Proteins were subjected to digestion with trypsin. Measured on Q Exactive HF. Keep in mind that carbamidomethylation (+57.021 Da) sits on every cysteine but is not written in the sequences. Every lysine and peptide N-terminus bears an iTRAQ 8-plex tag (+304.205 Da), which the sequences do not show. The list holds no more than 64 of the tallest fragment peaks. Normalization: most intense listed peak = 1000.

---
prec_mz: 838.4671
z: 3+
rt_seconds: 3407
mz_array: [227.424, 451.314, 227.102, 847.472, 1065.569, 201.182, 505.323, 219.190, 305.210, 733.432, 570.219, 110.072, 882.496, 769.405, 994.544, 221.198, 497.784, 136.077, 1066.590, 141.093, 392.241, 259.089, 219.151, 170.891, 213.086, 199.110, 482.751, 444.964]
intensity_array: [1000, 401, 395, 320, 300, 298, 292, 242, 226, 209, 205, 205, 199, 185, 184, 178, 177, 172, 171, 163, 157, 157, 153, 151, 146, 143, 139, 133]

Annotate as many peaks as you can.
* 451.314 = y1 +K
* 769.405 = y4 +CSA
* 882.496 = y5 +L
* 392.241 = b1 +S
* 505.323 = b2 +L
* 733.432 = b4 +ID
* 847.472 = b5 +N
* 994.544 = b6 +F
* 1065.569 = b7 +A
* 305.210 = tag ion

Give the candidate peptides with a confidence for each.
SLIDNFALNPEILCSAK
Match confidence: confident, 99%